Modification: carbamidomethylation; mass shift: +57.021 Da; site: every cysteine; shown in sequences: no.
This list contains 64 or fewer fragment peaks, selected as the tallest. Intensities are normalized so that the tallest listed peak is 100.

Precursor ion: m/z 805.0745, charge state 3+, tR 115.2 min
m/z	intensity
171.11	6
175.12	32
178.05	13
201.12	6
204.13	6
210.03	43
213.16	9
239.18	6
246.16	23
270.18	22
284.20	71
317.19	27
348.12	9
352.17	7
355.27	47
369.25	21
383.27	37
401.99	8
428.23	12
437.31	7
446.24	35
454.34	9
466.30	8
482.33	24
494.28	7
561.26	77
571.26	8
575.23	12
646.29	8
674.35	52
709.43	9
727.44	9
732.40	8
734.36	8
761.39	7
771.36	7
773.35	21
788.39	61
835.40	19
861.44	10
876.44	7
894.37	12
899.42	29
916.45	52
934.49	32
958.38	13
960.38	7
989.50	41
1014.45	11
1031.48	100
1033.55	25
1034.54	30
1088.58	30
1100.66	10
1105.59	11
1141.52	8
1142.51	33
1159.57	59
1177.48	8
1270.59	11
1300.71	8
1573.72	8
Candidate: LGLVVTSGLGDNQQDQNLDEAAR
Confidence: 90%
Alternatives: nothing close
Modifications: none
Chemical formula: C99H165N31O39
Intensity explained: 62%
Bonds covered: 14 of 22
Species: Drosophila melanogaster
Labelled peaks:
171.11	6	b(2)
175.12	32	y(1)
178.05	13	none
201.12	6	internal-VT
204.13	6	none
210.03	43	none
213.16	9	internal-LV
239.18	6	none
246.16	23	y(2)
270.18	22	internal-GLV
284.20	71	b(3)
317.19	27	y(3)
348.12	9	none
352.17	7	none
355.27	47	a(4)
369.25	21	internal-GLVV
383.27	37	b(4)
401.99	8	none
428.23	12	y(4)-H2O
437.31	7	none
446.24	35	y(4)
454.34	9	a(5)
466.30	8	none
482.33	24	b(5)
494.28	7	none
561.26	77	y(5)
571.26	8	y(10)-H2O^2
575.23	12	none
646.29	8	none
674.35	52	y(6)
709.43	9	b(8)-H2O
727.44	9	b(8)
732.40	8	none
734.36	8	none
761.39	7	none
771.36	7	y(7)-NH3
773.35	21	none
788.39	61	y(7)
835.40	19	none
861.44	10	none
876.44	7	none
894.37	12	none
899.42	29	y(8)-NH3
916.45	52	y(8)
934.49	32	none
958.38	13	none
960.38	7	none
989.50	41	none
1014.45	11	y(9)-NH3
1031.48	100	y(9)
1033.55	25	none
1034.54	30	none
1088.58	30	none
1100.66	10	none
1105.59	11	none
1141.52	8	y(10)-H2O
1142.51	33	y(10)-NH3
1159.57	59	none
1177.48	8	none
1270.59	11	none
1300.71	8	none
1573.72	8	none

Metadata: Taxonomy: Drosophila melanogaster. Conditions of this sample: material: whole larvae lysate; extract: anti-Myc immunoprecipitation. Proteins were proteolysed with trypsin. Measurements were performed with Q Exactive as the instrument.